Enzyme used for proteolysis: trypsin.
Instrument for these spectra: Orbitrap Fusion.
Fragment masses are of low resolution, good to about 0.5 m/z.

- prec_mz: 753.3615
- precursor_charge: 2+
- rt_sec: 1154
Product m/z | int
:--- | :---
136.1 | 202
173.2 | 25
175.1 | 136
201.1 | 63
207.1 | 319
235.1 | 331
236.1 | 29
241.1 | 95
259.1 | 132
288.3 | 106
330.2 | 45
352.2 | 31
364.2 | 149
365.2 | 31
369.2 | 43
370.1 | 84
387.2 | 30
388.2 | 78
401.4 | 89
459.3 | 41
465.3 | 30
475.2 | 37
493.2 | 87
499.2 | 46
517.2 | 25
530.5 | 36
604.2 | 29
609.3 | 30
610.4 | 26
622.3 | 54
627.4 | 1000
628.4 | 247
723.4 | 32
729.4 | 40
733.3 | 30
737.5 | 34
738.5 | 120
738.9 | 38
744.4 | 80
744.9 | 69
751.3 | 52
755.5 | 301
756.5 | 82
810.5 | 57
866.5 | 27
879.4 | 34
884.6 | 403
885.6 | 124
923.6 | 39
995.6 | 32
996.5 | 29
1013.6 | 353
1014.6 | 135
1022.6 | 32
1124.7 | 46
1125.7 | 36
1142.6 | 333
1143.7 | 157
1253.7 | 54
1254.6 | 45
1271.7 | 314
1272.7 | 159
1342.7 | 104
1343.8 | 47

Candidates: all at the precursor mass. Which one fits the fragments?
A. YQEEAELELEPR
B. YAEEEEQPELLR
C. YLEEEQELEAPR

Option: B; peptide: YAEEEEQPELLR. How many b and y ions does each candidate match? 5 for A, 17 for B and 2 for C.

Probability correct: 0.99
Peak assignments:
  627.4 y5
  884.6 y7
  1013.6 y8
  1142.6 y9
  235.1 b2
  207.1 a2
  1271.7 y10
  755.5 y6
  628.4 y5 M+1
  1272.7 y10 M+1
  1143.7 y9 M+1
  364.2 b3
  175.1 y1
  1014.6 y8 M+1
  885.6 y7 M+1
  738.5 y6-NH3
  288.3 y2
  1342.7 y11
  401.4 y3
  493.2 b4
  756.5 y6 M+1
  744.4 precursor-H2O 2+
  1253.7 y10-H2O
  622.3 b5
  751.3 b6
  1343.8 y11 M+1
  1124.7 y9-H2O
  475.2 b4-H2O
  530.5 y4
  879.4 b7
  737.5 y6-H2O
  723.4 a6
  995.6 y8-H2O
  365.2 b3 M+1
  609.3 y5-H2O
  465.3 a4
  733.3 b6-H2O
  604.2 b5-H2O
  866.5 y7-H2O